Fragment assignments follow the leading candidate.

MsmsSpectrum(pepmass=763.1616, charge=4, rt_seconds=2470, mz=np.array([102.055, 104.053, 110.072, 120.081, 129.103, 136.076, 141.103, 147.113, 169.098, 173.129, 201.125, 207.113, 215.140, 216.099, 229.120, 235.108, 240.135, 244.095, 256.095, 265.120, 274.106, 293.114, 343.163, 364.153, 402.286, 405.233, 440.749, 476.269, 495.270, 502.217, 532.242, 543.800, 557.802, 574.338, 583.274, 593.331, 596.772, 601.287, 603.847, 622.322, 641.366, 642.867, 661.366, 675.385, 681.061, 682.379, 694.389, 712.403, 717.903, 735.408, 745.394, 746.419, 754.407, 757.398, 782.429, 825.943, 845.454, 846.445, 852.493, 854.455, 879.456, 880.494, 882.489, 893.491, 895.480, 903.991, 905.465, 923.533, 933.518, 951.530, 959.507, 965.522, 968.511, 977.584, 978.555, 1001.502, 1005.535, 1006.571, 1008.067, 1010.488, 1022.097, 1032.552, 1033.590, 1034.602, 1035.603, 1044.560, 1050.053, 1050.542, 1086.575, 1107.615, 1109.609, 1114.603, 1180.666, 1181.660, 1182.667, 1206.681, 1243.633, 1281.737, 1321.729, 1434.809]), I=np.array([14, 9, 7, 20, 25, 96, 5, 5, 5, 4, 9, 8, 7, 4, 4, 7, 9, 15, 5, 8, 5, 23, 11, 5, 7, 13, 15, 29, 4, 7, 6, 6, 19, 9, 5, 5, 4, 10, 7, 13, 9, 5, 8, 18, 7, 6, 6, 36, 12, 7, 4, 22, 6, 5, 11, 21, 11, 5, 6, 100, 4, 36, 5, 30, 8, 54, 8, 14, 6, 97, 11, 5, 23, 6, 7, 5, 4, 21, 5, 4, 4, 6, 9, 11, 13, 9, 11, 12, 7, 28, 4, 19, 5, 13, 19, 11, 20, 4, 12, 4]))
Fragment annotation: 147.113 y1, 402.286 y3, 574.338 y5, 675.385 y6, 746.419 y7, 893.491 y8, 1006.571 y9, 1107.615 y10, 1206.681 y11, 603.847 y11^2+, 1321.729 y12, 661.366 y12^2+, 1434.809 y13, 717.903 y13^2+, 782.429 y14^2+, 825.943 y15^2+, 854.455 y16^2+, 903.991 y17^2+, 968.511 y18^2+, 1050.053 y19^2+, 641.366 b5, 712.403 b6, 405.233 b7^2+, 880.494 b8, 440.749 b8^2+, 951.530 b9, 476.269 b9^2+, 1114.603 b10, 557.802 b10^2+, 1243.633 b11, 622.322 b11^2+, 129.103 y1-H2O, 495.270 y9-NH3^2+, 845.454 y16-H2O^2+, 895.480 y17-NH3^2+, 959.507 y18-H2O^2+, 694.389 b6-H2O, 933.518 b9-H2O, 102.055 a1, 215.140 a2, 852.493 a8, 923.533 a9, 141.103 int(AP-CO), 169.098 int(AP), 173.129 int(VT-CO), 201.125 int(VT), 207.113 int(AY-CO), 229.120 int(EV), 235.108 int(AY), 240.135 int(APA), 256.095 int(GSE-H2O), 265.120 int(YE-CO), 274.106 int(GSE), 293.114 int(YE), 364.153 int(AYE), 532.242 int(PAAYE), 120.081 F immonium, 136.076 Y immonium
Ranked matches:
#1 EIRLEAPAAYEVGSELDVTLFATGDRVK - 0.90
Elemental formula: C135H217N35O45; Calculated monoisotopic mass: 3048.5768 Da; From protein: Large ribosomal subunit protein uL3 (rplC, Q72CI0); Protein positions: 84-111; Species: Nitratidesulfovibrio vulgaris; Stretches of unproven order: E1-E5, G24-D25, R26-V27

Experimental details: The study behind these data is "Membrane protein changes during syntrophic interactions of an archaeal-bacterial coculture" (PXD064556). Species listed for the study: Nitratidesulfovibrio vulgaris str. Hildenborough and Methanococcus maripaludis S2. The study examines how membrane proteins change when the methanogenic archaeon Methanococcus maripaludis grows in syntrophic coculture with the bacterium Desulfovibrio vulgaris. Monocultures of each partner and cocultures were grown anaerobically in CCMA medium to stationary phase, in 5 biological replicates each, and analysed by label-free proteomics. The sample: material: whole cells; medium: CCMA medium, anaerobic, 37 °C; time: stationary phase. Protease: trypsin. MS/MS on Orbitrap Exploris 480, fragmentation by HCD.